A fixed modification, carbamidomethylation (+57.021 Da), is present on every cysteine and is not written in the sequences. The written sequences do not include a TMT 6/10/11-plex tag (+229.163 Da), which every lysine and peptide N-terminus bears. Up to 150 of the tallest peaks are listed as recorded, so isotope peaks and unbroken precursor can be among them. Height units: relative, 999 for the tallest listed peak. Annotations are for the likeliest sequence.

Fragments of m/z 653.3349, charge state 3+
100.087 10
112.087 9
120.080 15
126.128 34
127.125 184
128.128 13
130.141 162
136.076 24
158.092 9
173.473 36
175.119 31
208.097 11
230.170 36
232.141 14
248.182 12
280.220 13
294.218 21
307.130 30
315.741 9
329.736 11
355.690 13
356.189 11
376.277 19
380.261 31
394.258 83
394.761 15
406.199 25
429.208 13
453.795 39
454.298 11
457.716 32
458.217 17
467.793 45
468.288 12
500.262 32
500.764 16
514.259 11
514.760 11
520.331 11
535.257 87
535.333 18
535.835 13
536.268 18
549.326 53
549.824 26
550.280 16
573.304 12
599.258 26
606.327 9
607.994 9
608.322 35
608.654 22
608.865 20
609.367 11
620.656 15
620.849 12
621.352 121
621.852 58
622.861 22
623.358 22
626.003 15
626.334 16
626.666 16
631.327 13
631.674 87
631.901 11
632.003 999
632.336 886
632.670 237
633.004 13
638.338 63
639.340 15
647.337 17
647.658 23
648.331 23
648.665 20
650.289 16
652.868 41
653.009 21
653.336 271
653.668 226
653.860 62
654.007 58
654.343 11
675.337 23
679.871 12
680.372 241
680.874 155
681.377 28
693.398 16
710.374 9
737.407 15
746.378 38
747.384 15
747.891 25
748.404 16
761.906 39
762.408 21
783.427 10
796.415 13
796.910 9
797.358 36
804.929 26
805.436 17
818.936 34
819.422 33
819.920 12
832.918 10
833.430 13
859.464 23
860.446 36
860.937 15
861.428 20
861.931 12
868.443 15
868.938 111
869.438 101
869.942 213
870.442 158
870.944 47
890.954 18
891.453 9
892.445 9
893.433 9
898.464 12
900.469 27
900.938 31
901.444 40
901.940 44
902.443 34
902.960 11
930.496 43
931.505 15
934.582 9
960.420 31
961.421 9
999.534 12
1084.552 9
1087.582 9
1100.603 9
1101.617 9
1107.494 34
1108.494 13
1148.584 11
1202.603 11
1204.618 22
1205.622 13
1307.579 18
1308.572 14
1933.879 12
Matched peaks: imm. R-NH3 112.087; imm. F 120.080; reporter 126.128; reporter 127.125; reporter 128.128; reporter 130.141; imm. Y 136.076; y1-NH3 158.092; y1 175.119; intact tag 230.170; b1^2+ 294.218; b2^2+ 329.736; b3^2+ 394.258; b3^2+ iso1 394.761; b4^2+ 467.793; b5^2+ 549.326; b5^2+ iso1 549.824; y4 599.258; precursor-CH4SO^3+ 632.003; precursor-CH4SO^3+ iso1 632.336; precursor-CH4SO^3+ iso2 632.670; precursor-CH4SO^3+ iso3 633.004; precursor-H2O^3+ 647.337; precursor-NH3^3+ 647.658; y5-CH4SO 650.289; precursor^3+ 653.336; precursor^3+ iso1 653.668; precursor^3+ iso2 654.007; precursor^3+ iso3 654.343; b7^2+ 680.372; b7^2+ iso1 680.874; b7^2+ iso2 681.377; b8^2+ 761.906; b8^2+ iso1 762.408; y6-CH4SO 797.358; b10^2+ 892.445; b4 934.582; y7-CH4SO 960.420; y7-CH4SO iso1 961.421; y8-CH4SO 1107.494; y8-CH4SO iso1 1108.494; y10-CH4SO 1307.579; y10-CH4SO iso1 1308.572
Putative peptide: KAEFYFDYNM(ox)R
Match probability: 0.99
Modified residues: oxidation on M10
Molecular formula: C85[13C]8H134N18[15N]2O24S
Precursor error: +1.0 ppm
Intensity explained: 59%
Bonds covered: 8 of 10
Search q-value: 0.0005
Neutral mass: 1956.983 Da

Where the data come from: The sample was sourced from Chlamydomonas reinhardtii. Recorded for this sample: material: extracellular vesicles from culture medium. Peptides were generated by digestion with trypsin. The instrument in this experiment was Orbitrap Fusion; ions were fragmented by HCD.